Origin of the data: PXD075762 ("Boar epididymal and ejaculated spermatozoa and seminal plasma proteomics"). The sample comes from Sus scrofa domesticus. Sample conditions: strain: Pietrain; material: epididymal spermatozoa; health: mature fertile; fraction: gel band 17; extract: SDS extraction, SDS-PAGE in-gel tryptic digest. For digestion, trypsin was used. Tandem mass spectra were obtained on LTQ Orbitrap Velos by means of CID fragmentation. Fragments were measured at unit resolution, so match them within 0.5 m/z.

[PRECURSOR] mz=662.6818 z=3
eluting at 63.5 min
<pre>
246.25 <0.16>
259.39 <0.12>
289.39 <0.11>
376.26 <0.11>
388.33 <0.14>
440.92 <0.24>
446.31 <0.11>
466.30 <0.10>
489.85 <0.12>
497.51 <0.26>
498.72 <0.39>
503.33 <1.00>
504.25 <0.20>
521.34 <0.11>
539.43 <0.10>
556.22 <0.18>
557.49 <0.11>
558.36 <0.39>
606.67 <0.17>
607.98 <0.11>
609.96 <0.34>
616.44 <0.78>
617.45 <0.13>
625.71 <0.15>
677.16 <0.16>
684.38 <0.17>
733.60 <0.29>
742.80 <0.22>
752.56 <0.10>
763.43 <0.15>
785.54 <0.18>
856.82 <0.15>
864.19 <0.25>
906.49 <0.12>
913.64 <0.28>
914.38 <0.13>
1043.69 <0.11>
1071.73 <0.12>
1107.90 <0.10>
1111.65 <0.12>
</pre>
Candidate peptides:
- KPASN(deam)GQPVLETFIGEAAR: highly likely, 95%
Mods: deamidation on N5 | Molecular formula: C87H140N24O29 | Calculated mass: 1985.0218 Da | Cleavages seen: 9 of 18 | Observed mass: 1985.024 Da | Stretches of unproven order: K1-G6, P8-V9, L10-T12, E16-A17
Annotated peaks: {"y2": 246.25, "b9++": 440.92, "y4": 446.31, "y9++ or b10++": 497.51, "y5": 503.33, "y5 isotope": 504.25, "b6": 556.22, "y6": 616.44, "y6 isotope": 617.45, "b7": 684.38, "b14-H2O++": 733.60, "b14++": 742.80, "y7": 763.43, "b18++": 906.49}